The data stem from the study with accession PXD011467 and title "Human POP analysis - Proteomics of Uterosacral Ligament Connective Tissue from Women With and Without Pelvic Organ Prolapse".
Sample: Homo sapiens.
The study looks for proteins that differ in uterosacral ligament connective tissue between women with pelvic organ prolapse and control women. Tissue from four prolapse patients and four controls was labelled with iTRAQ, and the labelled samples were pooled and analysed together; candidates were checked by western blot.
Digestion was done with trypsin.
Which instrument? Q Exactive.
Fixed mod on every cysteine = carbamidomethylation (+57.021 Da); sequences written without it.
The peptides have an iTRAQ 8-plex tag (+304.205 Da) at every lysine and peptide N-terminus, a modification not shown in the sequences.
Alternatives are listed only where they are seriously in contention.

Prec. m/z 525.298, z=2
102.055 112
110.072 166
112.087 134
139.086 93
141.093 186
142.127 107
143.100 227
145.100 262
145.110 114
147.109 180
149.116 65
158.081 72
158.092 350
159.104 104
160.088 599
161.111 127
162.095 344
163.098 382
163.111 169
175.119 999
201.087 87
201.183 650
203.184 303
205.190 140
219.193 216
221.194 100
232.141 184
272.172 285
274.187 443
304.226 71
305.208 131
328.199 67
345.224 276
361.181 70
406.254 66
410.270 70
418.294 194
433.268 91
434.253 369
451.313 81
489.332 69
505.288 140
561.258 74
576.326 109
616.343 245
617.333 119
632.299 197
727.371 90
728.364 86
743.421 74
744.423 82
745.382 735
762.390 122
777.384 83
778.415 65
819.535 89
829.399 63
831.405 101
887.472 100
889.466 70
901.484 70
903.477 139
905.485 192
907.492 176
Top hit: EAAEGLR (confidence 95%)
Modified residues: only the fixed ones | Formula: C37[13C]7H76N13[15N]O15 | Intensity explained: 25% | Backbone bonds with an ion: 6 of 6 | Order taken from the database: none
What each peak is:
175.119,y1
345.224,y3
616.343,y6
434.253,b1
505.288,b2
576.326,b3
762.390,b5
158.092,y1-NH3
328.199,y3-NH3
406.254,a1
102.055,imm E
112.087,imm R-NH3